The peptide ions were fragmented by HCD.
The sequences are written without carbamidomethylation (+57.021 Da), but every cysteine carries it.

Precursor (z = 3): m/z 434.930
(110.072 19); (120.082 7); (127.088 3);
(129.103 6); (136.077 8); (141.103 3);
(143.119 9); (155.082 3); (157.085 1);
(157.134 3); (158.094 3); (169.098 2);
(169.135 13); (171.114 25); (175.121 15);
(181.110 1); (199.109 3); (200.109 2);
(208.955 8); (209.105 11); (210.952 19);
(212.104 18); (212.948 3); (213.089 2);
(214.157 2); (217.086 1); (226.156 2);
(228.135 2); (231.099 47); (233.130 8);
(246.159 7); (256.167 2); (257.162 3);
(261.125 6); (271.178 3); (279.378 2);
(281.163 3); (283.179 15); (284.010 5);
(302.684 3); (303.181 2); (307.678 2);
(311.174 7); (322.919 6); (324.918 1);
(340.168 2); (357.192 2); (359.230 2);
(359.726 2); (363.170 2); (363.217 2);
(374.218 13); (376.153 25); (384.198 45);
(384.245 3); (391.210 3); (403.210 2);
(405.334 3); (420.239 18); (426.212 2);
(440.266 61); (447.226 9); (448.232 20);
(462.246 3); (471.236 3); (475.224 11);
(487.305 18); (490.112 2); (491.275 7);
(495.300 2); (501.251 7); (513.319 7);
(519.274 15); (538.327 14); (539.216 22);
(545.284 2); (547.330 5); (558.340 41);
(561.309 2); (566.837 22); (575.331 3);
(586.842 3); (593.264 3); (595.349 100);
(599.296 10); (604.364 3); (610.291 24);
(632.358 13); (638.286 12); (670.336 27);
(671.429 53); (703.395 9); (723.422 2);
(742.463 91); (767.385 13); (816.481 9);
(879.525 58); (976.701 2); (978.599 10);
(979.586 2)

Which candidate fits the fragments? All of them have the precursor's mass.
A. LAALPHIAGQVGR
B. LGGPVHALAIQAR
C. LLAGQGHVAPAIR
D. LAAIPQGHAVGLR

LGGPVHALAIQAR, option B. b and y ions that find a matching peak: 3 for A, 18 for B, 2 for C and 3 for D.

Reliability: secure, 99%
Annotation: {"175.121": "y1", "246.159": "y2", "374.218": "y3", "487.305": "y4", "558.340": "y5", "671.429": "y6", "742.463": "y7", "879.525": "y8", "440.266": "y8²⁺", "978.599": "y9", "538.327": "y10²⁺", "566.837": "y11²⁺", "595.349": "y12²⁺", "171.114": "b2", "228.135": "b3", "281.163": "b6²⁺", "632.358": "b7", "816.481": "b9", "158.094": "y1-NH3", "357.192": "y3-NH3", "586.842": "y12-NH3²⁺", "307.678": "b7-H2O²⁺", "143.119": "a2", "604.364": "a7", "127.088": "int(GP-CO)", "155.082": "int(GP)", "181.110": "int(HA-CO)", "209.105": "int(HA)", "212.104": "int(GGP)", "256.167": "int(ALA)", "311.174": "int(GGPV)", "391.210": "int(GPVH)", "110.072": "Imm-H"}